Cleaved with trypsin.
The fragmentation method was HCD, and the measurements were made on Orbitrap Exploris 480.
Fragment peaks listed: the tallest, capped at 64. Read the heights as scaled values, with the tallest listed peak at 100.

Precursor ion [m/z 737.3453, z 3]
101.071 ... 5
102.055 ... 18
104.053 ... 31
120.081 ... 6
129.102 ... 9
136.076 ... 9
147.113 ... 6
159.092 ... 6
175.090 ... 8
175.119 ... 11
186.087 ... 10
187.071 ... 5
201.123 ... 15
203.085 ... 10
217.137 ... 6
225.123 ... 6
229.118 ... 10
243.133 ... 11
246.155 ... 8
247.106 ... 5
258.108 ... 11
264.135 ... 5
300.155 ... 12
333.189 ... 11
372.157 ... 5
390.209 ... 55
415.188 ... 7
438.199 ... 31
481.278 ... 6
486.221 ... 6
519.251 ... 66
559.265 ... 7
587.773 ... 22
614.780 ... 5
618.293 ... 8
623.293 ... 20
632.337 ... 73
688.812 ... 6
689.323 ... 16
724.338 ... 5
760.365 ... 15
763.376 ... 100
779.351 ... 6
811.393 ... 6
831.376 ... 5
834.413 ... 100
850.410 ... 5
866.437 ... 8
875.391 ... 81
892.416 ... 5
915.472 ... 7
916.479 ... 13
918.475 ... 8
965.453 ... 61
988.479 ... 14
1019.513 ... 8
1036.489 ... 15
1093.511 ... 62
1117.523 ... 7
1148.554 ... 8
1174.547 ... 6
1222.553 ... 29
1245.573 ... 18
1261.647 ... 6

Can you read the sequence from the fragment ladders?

Charge 3+ and m/z 737.3453 put the neutral mass of the precursor at 2209.014 Da.

y series, read from the C-terminus, beginning at water plus a proton (19.018):
y1 175.119: +156.101 = R
y2 246.155: +71.036 = A
y3 333.189: +87.034 = S
y4 390.209: +57.020 = G
y5 519.251: +129.042 = E
y6 632.337: +113.086 = L/I
y7 763.376: +131.039 = M
y8 834.413: +71.037 = A
y9 965.453: +131.040 = M
y10 1036.489: +71.036 = A
y11 1093.511: +57.022 = G
y12 1222.553: +129.042 = E
Difference between MH+ and the last y ion: 987.47 = an unassigned stretch

Start at 1.007 (a proton) and follow the b series from the N-terminus:
b? 618.293: +617.286 = an unassigned stretch
b? 689.323: +71.030 = A
b? 760.365: +71.042 = A
b? 875.391: +115.026 = D
b? 988.479: +113.088 = L/I
b? 1117.523: +129.044 = E
b? 1174.547: +57.024 = G
b? 1245.573: +71.026 = A

So far the sequence reads [gap 617.286]AADLEGAMAMLEGSAR, with masses in place of the unread parts. L is written for L/I.

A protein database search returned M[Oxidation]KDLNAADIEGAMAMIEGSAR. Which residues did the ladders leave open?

617.286 = M[Oxidation]KDLN (calculated 617.284)
Calculated mass 2209.018 Da; observed 2209.014 Da.

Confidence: firm
Fragment assignments: y1 +R = 175.119 | y2 +A = 246.155 | y3 +S = 333.189 | y4 +G = 390.209 | y5 +E = 519.251 | y6 +I = 632.337 | y7 +M = 763.376 | y8 +A = 834.413 | y9 +M = 965.453 | y10 +A = 1036.489 | y11 +G = 1093.511 | y12 +E = 1222.553 | b5 = 618.293 | b6 +A = 689.323 | b7 +A = 760.365 | b8 +D = 875.391 | b8++ = 438.199 | b9 +I = 988.479 | b10 +E = 1117.523 | b10++ = 559.265 | b11 +G = 1174.547 | b11++ = 587.773 | b12 +A = 1245.573 | b12++ = 623.293 | b13++ +M = 688.812 | b8-CH4SO = 811.393 | b12-NH3++ = 614.780 | internal AM-CO = 175.090 | internal NA = 186.087 | internal AD = 187.071 | internal DL-CO = 201.123 | internal AM = 203.085 | internal IE-H2O = 225.123 | internal DL = 229.118 | internal IE = 243.133 | internal AAD = 258.108 | internal ADI = 300.155 | imm. E = 102.055 | imm. M = 104.053